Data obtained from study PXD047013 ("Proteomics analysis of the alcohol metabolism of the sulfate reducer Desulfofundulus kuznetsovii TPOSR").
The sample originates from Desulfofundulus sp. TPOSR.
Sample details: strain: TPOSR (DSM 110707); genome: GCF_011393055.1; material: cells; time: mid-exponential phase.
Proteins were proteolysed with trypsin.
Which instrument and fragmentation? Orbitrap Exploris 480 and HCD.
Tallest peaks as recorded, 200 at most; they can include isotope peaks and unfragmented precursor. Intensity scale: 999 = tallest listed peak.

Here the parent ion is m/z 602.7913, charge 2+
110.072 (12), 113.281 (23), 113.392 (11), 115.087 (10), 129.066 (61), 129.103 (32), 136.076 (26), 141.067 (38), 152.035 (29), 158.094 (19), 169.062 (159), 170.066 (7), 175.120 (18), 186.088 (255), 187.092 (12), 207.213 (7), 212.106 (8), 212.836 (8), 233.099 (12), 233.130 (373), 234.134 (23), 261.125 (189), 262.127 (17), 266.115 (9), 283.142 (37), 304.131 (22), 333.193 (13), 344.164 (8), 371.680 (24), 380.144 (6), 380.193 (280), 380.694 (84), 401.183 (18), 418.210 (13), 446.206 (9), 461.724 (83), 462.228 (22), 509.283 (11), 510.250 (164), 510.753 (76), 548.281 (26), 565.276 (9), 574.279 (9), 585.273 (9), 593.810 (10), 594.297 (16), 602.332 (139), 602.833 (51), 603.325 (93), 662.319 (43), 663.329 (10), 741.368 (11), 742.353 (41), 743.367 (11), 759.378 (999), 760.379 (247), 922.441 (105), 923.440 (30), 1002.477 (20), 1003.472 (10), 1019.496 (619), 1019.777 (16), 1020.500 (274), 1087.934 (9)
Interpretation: GQPYPNNTASR
Match probability: 99%
Calculated mass: 1203.5632 Da; Cleavages seen: 8 of 10
Fragment ions: Imm-Y = 136.076, a2 = 158.094, b2-NH3 = 169.062, b2-NH3 iso1 = 170.066, y1 = 175.120, b2 = 186.088, b2 iso1 = 187.092, int(PN) = 212.106, int(PY-CO) = 233.130, int(PY-CO) iso1 = 234.134, int(PY) = 261.125, int(PY) iso1 = 262.127, b3-NH3 = 266.115, b3 = 283.142, y3 = 333.193, y7-NH3++ = 371.680, y7++ = 380.193, y7++ iso1 = 380.694, int(NNTA) = 401.183, a4 = 418.210, b4 = 446.206, y8++ = 461.724, y8++ iso1 = 462.228, y9++ = 510.250, y9++ iso1 = 510.753, y5 = 548.281, y10-H2O++ = 565.276, y10++ = 574.279, y6 = 662.319, y7-H2O = 741.368, y7-NH3 = 742.353, y7 = 759.378, y7 iso1 = 760.379, y8 = 922.441, y8 iso1 = 923.440, y9-NH3 = 1002.477, y9-NH3 iso1 = 1003.472, y9 = 1019.496, y9 iso1 = 1020.500